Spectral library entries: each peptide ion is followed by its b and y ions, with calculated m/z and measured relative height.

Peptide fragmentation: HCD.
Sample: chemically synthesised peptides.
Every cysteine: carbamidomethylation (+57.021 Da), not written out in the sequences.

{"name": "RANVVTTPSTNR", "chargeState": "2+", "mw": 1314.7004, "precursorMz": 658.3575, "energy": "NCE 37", "peaks": {"175.119": [100, "y1"],"228.146": [7, "b2"],"289.162": [15, "y2"],"342.188": [6, "b3"],"441.257": [29, "b4"],"540.325": [34, "b5"],"574.294": [50, "y5"],"675.342": [21, "y6"],"742.421": [94, "b7"],"776.390": [66, "y7"],"875.458": [67, "y8"],"926.505": [29, "b9"],"974.527": [20, "y9"],"1027.553": [16, "b10"],"1088.569": [42, "y10"],"1141.596": [40, "b11"],"1159.607": [69, "y11"]}}

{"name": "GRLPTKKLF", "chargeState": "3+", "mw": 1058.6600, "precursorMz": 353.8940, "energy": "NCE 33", "peaks": {"166.086": [51, "y1"],"214.130": [91, "b2"],"279.170": [5, "y2"],"327.208": [100, "b6^2"],"327.214": [100, "b3"],"391.256": [14, "b7^2"],"407.265": [14, "y3"],"447.798": [13, "b8^2"],"525.314": [13, "b5"],"535.360": [9, "y4"],"636.408": [8, "y5"],"653.409": [39, "b6"],"781.504": [4, "b7"]}}

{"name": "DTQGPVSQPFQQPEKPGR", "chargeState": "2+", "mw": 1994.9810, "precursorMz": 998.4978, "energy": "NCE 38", "peaks": {"175.119": [17, "y1"],"217.082": [5, "b2"],"232.140": [5, "y2"],"329.193": [65, "y3"],"402.162": [13, "b4"],"457.288": [41, "y4"],"586.331": [6, "y5"],"592.315": [4, "y10^2"],"598.283": [5, "b6"],"683.383": [66, "y6"],"811.442": [12, "y7"],"939.501": [9, "y8"],"1086.569": [9, "y9"],"1183.622": [100, "y10"],"1311.680": [7, "y11"],"1398.712": [24, "y12"],"1497.781": [4, "y13"],"1594.834": [7, "y14"],"1651.855": [8, "y15"]}}

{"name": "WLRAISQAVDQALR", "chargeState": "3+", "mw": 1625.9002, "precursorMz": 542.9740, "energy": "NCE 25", "peaks": {"175.119": [5, "y1"],"244.153": [1, "y4^2"],"288.203": [5, "y2"],"300.171": [1, "b2"],"301.666": [6, "y5^2"],"320.700": [2, "b5^2"],"351.201": [12, "y6^2"],"359.240": [12, "y3"],"364.216": [3, "b6^2"],"386.719": [4, "y7^2"],"428.245": [14, "b7^2"],"450.749": [2, "y8^2"],"463.764": [29, "b8^2"],"487.299": [23, "y4"],"494.265": [1, "y9^2"],"513.298": [5, "b9^2"],"527.309": [2, "b4"],"570.812": [4, "b10^2"],"602.326": [100, "y5"],"634.841": [1, "b11^2"],"640.393": [12, "b5"],"664.376": [9, "y12^2"],"670.359": [3, "b12^2"],"701.394": [47, "y6"],"720.918": [6, "y13^2"],"727.425": [9, "b6"],"772.431": [33, "y7"],"855.484": [16, "b7"],"900.490": [2, "y8"],"926.521": [37, "b8"],"987.522": [2, "y9"],"1025.589": [3, "b9"],"1140.616": [1, "b10"]}}

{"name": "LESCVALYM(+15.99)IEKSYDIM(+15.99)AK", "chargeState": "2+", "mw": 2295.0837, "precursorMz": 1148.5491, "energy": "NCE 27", "peaks": {"147.113": [25, "y1"],"218.150": [24, "y2"],"243.134": [25, "b2"],"365.185": [84, "y3"],"478.269": [96, "y4"],"589.265": [29, "b5"],"593.296": [20, "y5"],"660.302": [64, "b6"],"773.386": [32, "b7"],"818.902": [22, "y13^2"],"843.392": [54, "y7"],"909.918": [22, "b15^2"],"936.450": [27, "b8"],"971.487": [41, "y8"],"1027.486": [100, "y17^2"],"1092.007": [26, "y18^2"],"1100.529": [45, "y9"],"1213.613": [46, "y10"],"1325.612": [27, "b11"],"1360.649": [51, "y11"],"1523.712": [81, "y12"],"1636.796": [28, "y13"],"1707.833": [33, "y14"],"1818.829": [59, "b15"]}}

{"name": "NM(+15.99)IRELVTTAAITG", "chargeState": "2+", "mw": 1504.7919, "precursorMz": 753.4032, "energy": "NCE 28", "peaks": {"177.087": [26, "y2"],"262.086": [4, "b2"],"290.171": [12, "y3"],"361.208": [5, "y4"],"436.737": [13, "b7^2"],"487.260": [13, "b8^2"],"537.784": [15, "b9^2"],"573.303": [64, "b10^2"],"608.821": [65, "b11^2"],"665.363": [9, "b12^2"],"715.887": [49, "b13^2"],"773.397": [8, "b6"],"872.466": [34, "b7"],"973.514": [13, "b8"],"1074.561": [11, "b9"],"1145.598": [28, "b10"],"1216.635": [100, "b11"],"1329.719": [14, "b12"]}}

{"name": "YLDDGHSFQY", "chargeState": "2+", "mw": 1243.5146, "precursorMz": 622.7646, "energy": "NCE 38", "peaks": {"182.081": [100, "y1"],"277.155": [49, "b2"],"392.182": [11, "b3"],"457.208": [5, "y3"],"507.209": [5, "b4"],"681.299": [16, "y5"],"701.289": [26, "b6"],"738.321": [12, "y6"],"788.321": [41, "b7"],"935.389": [14, "b8"],"968.374": [26, "y8"],"1063.448": [12, "b9"],"1081.458": [10, "y9"]}}